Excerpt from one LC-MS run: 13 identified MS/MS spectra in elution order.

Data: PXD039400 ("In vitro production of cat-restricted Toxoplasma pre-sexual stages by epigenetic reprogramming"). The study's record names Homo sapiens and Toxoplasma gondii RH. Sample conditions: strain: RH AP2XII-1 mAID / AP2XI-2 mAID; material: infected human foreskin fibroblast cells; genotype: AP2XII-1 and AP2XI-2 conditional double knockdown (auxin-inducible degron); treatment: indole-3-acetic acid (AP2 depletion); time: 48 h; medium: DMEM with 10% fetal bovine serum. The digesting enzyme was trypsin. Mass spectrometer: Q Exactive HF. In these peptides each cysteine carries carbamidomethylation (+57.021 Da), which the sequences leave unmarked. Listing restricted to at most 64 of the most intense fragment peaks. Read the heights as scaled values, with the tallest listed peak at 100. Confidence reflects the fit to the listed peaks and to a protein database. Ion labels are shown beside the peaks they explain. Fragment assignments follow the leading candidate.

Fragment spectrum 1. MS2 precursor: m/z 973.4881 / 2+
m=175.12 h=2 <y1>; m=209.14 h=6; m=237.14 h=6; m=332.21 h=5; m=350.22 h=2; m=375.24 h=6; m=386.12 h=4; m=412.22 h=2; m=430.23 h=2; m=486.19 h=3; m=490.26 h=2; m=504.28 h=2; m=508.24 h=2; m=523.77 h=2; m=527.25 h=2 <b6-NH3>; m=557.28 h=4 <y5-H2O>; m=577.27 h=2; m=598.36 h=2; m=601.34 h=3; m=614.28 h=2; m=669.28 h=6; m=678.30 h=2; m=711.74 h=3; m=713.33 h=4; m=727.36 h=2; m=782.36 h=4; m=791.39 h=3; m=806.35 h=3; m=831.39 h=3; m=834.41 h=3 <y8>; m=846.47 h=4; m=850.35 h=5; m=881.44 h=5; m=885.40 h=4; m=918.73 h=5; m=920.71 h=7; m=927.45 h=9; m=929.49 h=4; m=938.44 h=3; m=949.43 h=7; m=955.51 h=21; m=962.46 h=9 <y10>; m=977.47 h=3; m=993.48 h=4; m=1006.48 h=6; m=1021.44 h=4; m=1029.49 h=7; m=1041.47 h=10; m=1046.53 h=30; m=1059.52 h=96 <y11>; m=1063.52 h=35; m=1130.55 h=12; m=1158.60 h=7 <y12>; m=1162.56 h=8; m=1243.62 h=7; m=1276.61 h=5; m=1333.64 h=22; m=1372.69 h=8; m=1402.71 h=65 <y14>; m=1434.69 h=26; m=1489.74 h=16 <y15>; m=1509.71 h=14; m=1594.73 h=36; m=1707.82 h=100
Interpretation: AGNTLSPFVPGAGTTASQNR (90%)
Chemical formula: C82H132N26O29
Precursor error: -1.9 ppm
Matched intensity: 29%
Bonds covered: 7 of 19
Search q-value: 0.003
Taxon: Toxoplasma gondii
Observed mass: 1944.962 Da

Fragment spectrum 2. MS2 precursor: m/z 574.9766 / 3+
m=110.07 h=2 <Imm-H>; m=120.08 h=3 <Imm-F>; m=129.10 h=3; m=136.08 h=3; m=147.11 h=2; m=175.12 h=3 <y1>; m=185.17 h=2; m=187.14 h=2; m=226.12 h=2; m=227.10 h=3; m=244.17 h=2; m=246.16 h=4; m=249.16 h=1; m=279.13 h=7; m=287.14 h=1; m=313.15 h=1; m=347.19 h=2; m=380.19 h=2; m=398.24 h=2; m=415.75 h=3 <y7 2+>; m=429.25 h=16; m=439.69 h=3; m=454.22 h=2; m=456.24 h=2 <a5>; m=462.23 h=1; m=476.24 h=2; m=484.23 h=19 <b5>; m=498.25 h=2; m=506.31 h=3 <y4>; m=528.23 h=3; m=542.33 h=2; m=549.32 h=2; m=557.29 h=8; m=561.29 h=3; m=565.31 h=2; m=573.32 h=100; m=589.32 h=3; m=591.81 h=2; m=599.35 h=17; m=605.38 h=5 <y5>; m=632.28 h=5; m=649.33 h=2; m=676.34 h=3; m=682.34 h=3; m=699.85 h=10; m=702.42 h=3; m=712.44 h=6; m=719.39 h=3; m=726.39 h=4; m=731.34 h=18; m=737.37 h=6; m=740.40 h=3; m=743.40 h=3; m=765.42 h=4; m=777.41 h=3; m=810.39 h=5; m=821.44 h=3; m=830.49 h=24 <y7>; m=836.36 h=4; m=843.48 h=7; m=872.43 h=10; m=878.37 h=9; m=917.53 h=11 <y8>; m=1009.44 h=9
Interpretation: HGFAAPPQSPQVAFLR (90%)
Chemical formula: C80H119N23O20
Precursor error: +4.5 ppm
Matched intensity: 18%
Bonds covered: 6 of 15
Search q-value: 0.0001
Taxon: Toxoplasma gondii
Observed mass: 1721.908 Da
Probable second peptide in the scan: KDCEVVM[+15.9949]MIGLPGAGK, charge 3, m/z 574.29; its peaks: 147.11: y1 | 429.25: y5 | 542.33: y6 | 599.35: y7 | 632.28: b5 | 712.44: y8 | 731.34: b6 | 843.48: y9 | 878.37: b7

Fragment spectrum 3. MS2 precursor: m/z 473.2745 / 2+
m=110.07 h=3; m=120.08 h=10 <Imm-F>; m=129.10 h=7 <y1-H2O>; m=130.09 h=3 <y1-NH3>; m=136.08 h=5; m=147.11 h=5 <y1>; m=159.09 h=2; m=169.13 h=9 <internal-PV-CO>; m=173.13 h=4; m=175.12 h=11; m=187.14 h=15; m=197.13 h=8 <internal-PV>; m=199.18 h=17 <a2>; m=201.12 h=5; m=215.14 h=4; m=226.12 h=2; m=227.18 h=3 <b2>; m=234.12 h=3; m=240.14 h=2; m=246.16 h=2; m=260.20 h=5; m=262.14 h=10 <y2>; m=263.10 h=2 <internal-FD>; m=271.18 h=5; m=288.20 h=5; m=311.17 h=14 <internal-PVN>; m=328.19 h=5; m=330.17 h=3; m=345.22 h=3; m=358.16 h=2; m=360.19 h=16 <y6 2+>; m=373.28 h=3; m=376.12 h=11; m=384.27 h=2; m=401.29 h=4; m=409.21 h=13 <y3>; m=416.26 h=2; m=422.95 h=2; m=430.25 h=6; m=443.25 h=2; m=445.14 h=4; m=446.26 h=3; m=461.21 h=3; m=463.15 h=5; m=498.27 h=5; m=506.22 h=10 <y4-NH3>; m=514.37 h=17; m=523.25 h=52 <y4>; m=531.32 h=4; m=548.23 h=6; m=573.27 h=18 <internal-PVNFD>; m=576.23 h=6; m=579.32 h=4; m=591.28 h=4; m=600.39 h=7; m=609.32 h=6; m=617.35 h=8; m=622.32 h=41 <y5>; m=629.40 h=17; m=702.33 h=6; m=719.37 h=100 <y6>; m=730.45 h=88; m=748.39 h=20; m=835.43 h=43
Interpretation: LLPVNFDK (99%)
Chemical formula: C45H72N10O12
Precursor error: +1.4 ppm
Matched intensity: 47%
Bonds covered: 6 of 7
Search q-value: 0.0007
Observed mass: 944.534 Da
Probable second peptide in the scan: TLTDLLLR, charge 2, m/z 472.79; its peaks: 175.12: y1 | 215.14: b2 | 288.20: y2 | 401.29: y3 | 514.37: y4 | 629.40: y5 | 730.45: y6

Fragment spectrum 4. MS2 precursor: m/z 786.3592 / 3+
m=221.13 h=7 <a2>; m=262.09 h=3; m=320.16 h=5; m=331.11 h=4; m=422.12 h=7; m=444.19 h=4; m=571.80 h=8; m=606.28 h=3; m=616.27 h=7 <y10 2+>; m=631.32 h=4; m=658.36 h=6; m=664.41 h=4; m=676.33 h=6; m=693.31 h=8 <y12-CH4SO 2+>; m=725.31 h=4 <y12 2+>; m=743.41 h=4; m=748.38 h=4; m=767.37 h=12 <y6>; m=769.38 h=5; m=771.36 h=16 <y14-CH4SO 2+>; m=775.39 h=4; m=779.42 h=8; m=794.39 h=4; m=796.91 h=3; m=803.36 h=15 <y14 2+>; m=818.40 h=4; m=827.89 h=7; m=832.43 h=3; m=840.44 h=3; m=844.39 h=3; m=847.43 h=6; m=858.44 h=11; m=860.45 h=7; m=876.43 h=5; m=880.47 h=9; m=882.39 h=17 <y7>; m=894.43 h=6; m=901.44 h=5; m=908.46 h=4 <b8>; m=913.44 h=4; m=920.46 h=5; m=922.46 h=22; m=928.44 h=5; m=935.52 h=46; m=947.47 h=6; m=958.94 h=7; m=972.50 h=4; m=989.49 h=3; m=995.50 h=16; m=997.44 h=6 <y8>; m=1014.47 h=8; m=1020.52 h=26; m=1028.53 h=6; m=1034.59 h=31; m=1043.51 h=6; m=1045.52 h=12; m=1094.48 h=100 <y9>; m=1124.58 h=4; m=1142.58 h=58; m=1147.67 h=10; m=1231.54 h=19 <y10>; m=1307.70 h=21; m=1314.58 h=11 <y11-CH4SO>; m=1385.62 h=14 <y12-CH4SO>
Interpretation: TFQDFLGVAM[+15.9949]HPDDTQESFR (90%)
Chemical formula: C103H149N27O35S
Precursor error: +5.4 ppm
Matched intensity: 34%
Bonds covered: 7 of 19
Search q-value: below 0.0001
Taxon: Toxoplasma gondii
Observed mass: 2356.056 Da

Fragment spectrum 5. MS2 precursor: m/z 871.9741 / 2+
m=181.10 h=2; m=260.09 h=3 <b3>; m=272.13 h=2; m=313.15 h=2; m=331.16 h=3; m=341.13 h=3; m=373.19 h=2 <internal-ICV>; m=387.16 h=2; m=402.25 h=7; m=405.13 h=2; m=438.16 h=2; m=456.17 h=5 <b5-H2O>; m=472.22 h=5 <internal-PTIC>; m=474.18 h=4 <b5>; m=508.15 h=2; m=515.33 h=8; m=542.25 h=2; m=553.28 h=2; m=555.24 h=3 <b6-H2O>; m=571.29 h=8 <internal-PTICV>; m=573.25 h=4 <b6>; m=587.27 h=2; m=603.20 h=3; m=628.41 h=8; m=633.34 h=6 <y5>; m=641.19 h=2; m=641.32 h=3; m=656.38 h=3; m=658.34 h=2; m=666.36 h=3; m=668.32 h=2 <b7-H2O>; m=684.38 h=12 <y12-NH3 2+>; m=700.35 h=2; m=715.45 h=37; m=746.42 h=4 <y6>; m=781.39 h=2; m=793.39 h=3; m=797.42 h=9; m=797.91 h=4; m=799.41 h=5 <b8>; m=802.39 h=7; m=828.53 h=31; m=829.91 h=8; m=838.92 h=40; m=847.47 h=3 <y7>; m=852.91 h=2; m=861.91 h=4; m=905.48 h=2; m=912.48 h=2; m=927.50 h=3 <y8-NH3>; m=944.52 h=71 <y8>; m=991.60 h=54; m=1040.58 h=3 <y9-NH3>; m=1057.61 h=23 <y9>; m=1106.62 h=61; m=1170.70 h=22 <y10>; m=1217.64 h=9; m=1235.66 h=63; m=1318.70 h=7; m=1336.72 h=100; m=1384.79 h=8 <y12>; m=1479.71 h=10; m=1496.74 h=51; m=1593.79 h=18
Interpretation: SDGVDVLLPTICVLNK (99%)
Chemical formula: C76H131N19O25S
Precursor error: +3.0 ppm
Matched intensity: 25%
Bonds covered: 9 of 15
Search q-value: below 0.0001
Observed mass: 1741.934 Da

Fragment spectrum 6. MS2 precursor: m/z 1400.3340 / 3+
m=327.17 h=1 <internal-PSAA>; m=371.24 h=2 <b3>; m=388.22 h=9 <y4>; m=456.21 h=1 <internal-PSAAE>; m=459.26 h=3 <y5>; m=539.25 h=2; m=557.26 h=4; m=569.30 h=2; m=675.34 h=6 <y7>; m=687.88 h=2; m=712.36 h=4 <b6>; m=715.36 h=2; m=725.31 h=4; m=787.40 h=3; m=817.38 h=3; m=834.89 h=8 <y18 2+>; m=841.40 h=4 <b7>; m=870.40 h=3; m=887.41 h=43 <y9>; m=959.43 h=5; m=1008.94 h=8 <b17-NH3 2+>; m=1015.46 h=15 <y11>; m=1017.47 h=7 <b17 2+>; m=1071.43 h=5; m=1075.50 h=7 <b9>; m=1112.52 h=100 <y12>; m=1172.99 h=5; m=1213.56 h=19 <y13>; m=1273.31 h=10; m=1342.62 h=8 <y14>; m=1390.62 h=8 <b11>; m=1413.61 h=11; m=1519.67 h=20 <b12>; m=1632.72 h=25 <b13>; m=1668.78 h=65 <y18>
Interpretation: TLRPEDEFSWEELNSEAVLGDLPSAAETPGAPDSEAPGSK (90%)
Chemical formula: C181H276N46O69
Precursor error: +7.1 ppm
Matched intensity: 86%
Bonds covered: 17 of 39
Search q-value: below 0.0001
Taxon: Toxoplasma gondii
Observed mass: 4197.980 Da

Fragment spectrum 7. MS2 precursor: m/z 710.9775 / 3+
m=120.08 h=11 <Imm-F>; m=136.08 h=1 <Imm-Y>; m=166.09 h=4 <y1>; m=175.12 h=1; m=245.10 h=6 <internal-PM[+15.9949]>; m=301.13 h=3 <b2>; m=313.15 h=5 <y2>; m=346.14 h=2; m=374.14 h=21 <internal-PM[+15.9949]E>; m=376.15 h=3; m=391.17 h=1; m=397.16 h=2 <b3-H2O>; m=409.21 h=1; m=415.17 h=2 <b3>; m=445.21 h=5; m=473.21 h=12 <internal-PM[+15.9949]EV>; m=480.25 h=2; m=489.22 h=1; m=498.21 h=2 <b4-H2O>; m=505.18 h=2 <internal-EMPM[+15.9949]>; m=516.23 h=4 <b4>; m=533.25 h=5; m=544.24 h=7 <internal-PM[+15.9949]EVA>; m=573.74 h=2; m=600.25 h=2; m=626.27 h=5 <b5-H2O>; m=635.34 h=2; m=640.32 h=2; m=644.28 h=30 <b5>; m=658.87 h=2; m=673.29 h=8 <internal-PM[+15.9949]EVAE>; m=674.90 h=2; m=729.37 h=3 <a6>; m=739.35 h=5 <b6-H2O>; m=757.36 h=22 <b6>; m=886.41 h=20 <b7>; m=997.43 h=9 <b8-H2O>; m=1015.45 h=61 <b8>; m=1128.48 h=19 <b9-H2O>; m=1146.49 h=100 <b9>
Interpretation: HYNTQIEEMPM[+15.9949]EVAEFF (99%)
Chemical formula: C95H135N21O31S2
Precursor error: +1.5 ppm
Matched intensity: 91%
Bonds covered: 10 of 16
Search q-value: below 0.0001
Taxon: Toxoplasma gondii
Observed mass: 2129.911 Da

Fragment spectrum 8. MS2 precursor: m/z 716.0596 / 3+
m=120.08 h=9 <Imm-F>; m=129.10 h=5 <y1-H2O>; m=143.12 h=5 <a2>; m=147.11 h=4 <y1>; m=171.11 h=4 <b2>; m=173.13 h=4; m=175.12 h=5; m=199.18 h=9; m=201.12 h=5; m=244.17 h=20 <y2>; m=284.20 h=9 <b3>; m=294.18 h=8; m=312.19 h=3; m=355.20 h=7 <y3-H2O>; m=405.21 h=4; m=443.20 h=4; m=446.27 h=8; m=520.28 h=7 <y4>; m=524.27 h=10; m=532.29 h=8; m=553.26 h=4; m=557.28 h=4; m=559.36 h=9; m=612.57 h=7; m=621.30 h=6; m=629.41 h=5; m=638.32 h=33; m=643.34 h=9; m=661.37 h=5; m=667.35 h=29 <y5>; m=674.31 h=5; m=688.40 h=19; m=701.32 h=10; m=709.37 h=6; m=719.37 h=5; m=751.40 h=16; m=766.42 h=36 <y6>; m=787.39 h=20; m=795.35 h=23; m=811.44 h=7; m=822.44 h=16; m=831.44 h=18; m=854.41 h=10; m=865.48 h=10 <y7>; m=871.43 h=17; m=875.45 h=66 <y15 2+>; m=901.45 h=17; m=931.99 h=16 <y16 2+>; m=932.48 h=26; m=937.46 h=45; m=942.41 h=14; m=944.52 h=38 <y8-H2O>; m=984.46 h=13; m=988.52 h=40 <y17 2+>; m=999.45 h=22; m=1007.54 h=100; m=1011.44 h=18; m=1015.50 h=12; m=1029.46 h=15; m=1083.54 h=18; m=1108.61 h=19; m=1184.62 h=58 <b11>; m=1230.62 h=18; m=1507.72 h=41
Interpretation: GLLLSSIRDDNPVVFFEPK (99%)
Chemical formula: C99H156N24O29
Precursor error: +4.6 ppm
Matched intensity: 34%
Bonds covered: 10 of 18
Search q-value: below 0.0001
Taxon: Toxoplasma gondii
Observed mass: 2145.157 Da

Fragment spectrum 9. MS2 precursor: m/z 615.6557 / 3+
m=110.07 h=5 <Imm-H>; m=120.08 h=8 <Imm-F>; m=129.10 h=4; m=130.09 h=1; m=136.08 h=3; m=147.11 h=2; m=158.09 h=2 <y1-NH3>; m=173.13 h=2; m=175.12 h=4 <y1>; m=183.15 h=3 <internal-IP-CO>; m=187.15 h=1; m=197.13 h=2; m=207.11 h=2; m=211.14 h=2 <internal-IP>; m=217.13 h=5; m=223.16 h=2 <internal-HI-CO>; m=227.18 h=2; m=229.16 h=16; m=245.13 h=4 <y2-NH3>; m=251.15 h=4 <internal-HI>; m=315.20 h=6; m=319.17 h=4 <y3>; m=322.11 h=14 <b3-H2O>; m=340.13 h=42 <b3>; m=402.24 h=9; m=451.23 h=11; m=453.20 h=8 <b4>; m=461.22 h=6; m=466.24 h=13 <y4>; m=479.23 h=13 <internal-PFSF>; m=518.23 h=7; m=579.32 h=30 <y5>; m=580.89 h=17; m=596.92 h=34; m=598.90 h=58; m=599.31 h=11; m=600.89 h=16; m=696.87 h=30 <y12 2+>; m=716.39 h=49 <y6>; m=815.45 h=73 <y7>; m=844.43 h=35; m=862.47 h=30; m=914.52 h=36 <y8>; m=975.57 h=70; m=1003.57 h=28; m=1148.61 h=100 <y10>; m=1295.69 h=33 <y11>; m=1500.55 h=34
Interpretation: SDHIPFSFVVHLFGSR (99%)
Chemical formula: C87H125N23O22
Precursor error: +4.5 ppm
Matched intensity: 54%
Bonds covered: 11 of 15
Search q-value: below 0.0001
Taxon: Toxoplasma gondii
Observed mass: 1843.945 Da

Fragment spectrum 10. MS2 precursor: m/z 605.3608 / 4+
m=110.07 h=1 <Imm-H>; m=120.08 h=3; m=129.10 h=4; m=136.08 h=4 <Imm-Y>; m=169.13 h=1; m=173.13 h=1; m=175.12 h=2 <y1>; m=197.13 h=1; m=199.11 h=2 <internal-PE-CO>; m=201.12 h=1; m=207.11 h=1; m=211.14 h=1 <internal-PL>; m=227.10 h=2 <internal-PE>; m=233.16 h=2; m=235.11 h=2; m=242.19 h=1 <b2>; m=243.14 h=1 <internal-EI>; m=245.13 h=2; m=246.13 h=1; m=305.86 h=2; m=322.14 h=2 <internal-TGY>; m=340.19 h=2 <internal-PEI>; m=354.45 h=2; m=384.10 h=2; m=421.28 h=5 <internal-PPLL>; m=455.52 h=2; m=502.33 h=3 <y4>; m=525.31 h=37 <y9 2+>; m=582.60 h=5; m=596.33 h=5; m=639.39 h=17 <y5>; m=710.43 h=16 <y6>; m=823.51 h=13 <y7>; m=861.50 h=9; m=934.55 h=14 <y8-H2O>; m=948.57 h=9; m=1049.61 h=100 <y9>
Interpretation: LKPPLLTLATTGYPEIAHTILR (90%)
Chemical formula: C113H188N28O30
Precursor error: +3.9 ppm
Matched intensity: 80%
Bonds covered: 7 of 21
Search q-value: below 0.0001
Observed mass: 2417.414 Da

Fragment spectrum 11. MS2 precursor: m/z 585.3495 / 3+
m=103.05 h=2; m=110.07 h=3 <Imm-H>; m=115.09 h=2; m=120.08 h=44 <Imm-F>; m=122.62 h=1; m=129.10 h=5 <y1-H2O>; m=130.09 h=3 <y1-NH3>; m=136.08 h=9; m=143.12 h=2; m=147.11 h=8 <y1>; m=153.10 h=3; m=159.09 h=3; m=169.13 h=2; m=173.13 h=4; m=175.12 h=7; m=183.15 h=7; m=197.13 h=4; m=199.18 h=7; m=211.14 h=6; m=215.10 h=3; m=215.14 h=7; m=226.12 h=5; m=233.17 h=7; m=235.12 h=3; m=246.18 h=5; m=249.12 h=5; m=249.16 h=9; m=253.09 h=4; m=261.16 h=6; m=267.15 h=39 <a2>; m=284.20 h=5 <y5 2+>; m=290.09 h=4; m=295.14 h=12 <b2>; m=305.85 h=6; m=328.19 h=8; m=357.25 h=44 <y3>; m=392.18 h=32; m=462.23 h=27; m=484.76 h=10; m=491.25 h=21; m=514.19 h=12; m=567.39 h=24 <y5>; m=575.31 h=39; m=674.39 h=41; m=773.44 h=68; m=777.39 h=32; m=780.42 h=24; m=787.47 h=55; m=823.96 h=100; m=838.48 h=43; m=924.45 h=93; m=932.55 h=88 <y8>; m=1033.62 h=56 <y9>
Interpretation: FFLLTVTHDLPIPLK (90%)
Chemical formula: C87H136N18O20
Precursor error: +5.0 ppm
Matched intensity: 31%
Bonds covered: 6 of 14
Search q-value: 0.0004
Observed mass: 1753.027 Da

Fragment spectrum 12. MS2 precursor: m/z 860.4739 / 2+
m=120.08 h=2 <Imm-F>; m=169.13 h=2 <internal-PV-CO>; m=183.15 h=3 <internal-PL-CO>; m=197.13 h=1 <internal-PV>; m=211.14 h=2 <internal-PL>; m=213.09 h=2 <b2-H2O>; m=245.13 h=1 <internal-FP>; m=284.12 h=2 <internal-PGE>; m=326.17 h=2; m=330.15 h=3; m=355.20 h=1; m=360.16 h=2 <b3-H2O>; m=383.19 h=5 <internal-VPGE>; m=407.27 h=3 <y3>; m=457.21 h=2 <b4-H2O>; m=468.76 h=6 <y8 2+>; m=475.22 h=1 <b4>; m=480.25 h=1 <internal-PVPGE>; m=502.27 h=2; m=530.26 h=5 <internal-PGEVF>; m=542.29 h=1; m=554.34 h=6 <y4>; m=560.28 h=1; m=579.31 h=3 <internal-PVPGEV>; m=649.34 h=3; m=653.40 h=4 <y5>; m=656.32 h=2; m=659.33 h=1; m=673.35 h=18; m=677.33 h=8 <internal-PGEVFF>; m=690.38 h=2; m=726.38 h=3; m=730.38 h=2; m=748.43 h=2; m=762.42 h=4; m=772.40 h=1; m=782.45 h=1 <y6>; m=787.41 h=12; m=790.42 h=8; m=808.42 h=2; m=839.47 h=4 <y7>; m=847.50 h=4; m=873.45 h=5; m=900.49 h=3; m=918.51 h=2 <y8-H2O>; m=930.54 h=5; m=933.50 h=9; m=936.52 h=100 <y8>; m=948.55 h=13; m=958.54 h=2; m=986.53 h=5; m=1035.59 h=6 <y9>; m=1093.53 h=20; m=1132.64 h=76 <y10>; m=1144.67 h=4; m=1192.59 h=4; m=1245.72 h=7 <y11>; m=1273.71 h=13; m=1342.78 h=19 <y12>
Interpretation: ETFPLPVPGEVFFLK (99%)
Chemical formula: C86H126N16O21
Precursor error: +2.8 ppm
Matched intensity: 64%
Bonds covered: 10 of 14
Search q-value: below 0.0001
Taxon: Toxoplasma gondii
Observed mass: 1718.933 Da
Probable second peptide in the scan: LVVIAHDVTPVELVCFIPQLCR, charge 3, m/z 860.14; its peaks: 673.35: y5 | 748.43: b7 | 847.50: b8 | 933.50: y7 | 948.55: b9 | 1093.53: y8 | 1144.67: b11 | 1192.59: y9 | 1273.71: b12

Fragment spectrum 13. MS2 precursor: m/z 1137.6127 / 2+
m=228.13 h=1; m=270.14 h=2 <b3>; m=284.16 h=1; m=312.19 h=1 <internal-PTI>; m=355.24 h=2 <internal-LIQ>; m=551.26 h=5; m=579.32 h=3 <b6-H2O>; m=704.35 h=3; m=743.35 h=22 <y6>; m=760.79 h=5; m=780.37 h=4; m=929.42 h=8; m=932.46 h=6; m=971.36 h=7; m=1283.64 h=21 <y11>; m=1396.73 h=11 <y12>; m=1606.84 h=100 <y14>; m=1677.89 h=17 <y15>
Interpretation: APTIVDAPLIQLLADGYGQYR (90%)
Chemical formula: C104H164N26O31
Precursor error: +2.3 ppm
Matched intensity: 81%
Bonds covered: 6 of 20
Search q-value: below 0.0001
Taxon: Toxoplasma gondii
Observed mass: 2273.211 Da